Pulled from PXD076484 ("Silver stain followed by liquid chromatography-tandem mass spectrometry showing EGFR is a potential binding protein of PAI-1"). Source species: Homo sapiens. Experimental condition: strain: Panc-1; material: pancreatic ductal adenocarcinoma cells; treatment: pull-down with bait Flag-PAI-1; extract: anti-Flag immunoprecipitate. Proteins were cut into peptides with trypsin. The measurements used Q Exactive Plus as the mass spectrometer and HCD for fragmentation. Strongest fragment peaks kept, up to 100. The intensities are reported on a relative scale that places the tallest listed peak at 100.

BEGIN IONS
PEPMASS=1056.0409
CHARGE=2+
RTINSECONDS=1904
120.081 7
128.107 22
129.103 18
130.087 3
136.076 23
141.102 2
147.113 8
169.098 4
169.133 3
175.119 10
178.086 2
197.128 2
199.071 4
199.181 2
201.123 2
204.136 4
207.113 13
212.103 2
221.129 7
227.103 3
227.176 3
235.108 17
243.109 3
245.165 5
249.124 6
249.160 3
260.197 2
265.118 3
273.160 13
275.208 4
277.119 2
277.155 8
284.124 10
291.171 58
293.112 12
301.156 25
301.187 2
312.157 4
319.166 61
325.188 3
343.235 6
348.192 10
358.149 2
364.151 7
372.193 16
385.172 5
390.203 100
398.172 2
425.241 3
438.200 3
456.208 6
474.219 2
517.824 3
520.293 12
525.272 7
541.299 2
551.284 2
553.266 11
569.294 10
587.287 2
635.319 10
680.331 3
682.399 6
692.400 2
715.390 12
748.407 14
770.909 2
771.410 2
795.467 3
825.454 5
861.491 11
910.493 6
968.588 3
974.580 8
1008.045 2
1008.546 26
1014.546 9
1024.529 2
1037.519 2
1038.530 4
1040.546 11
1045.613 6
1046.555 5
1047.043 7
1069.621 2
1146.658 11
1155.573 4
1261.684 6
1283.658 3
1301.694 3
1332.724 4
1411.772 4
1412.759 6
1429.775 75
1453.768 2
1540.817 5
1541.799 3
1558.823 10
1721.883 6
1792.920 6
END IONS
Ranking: {"[Acetyl]-LYAYEPADTALLLDNMKK": "high, 85%"}
Molecular formula: C96H151N21O30S; Error: +0.8 ppm; Bond coverage: 15 of 17; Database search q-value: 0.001; From protein: Anterior gradient protein 2 homolog (AGR2, O95994); Protein's organism: Homo sapiens; Observed mass: 2110.067 Da; Stretches of unproven order: L1-Y2, N15-M16
Peak labels:
a1+	128.107
y1-H2O+	129.103
y1-NH3+	130.087
Imm-Y	136.076
internal-PA-CO	141.102
y1+	147.113
internal-PA	169.098
internal-LL-CO	199.181
internal-YA-CO	207.113
internal-EP	227.103
internal-LL	227.176
internal-YA	235.108
internal-YE-CO	265.118
y2+	275.208
internal-PAD	284.124
a2+	291.171
internal-YE	293.112
b2-H2O+	301.156
b2+	319.166
internal-AYE	364.151
b3-H2O+	372.193
internal-PADT	385.172
b3+	390.203
internal-YAY	398.172
internal-PADTA	456.208
y4+	520.293
a4+	525.272
b4+	553.266
internal-PADTAL	569.294
y5+	635.319
y13++	715.390
y6+	748.407
y14-H2O++	770.909
y14-H2O++ 13C	771.410
y7+	861.491
y8+	974.580
y9+	1045.613
precursor-H2O++	1047.043
y10+	1146.658
y11+	1261.684
y12+	1332.724
y13-H2O+	1411.772
y13-NH3+	1412.759
y13+	1429.775
y14-H2O+	1540.817
y14-NH3+	1541.799
y14+	1558.823
y15+	1721.883
y16+	1792.920